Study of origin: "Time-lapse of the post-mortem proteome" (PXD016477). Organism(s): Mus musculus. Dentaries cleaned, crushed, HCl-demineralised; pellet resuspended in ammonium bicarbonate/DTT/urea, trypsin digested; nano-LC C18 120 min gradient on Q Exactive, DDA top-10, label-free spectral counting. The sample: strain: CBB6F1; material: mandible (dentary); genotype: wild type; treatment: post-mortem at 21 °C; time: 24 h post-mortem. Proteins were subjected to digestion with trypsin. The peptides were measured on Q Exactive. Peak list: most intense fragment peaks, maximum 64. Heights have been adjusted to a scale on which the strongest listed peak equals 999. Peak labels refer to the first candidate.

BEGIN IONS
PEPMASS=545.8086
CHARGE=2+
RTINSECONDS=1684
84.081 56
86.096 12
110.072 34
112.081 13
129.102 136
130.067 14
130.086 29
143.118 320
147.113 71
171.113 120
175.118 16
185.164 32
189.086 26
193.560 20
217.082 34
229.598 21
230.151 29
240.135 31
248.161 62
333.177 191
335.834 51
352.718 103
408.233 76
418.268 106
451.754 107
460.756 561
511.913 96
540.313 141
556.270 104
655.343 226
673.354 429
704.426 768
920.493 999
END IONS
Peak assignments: immonium K-NH3 (84.081), y1-H2O (129.102), y1-NH3 (130.086), a2 (143.118), y1 (147.113), b2 (171.113), internal SE-CO (189.086), internal SE (217.082), a3 (230.151), b3-H2O (240.135), y2 (248.161), y7++ (352.718), y8-H2O++ (408.233), y4 (418.268), y9-H2O++ (451.754), y9++ (460.756), b7-H2O (655.343), b7 (673.354), y7 (704.426), y9 (920.493)
Best hit: AVSEGTKAVTK
Estimated probability: 99%
PTMs: none
Measured neutral mass: 1089.603 Da
Residues whose order the peaks leave open: A1-V2, S3-E4, G5-K7, A8-V9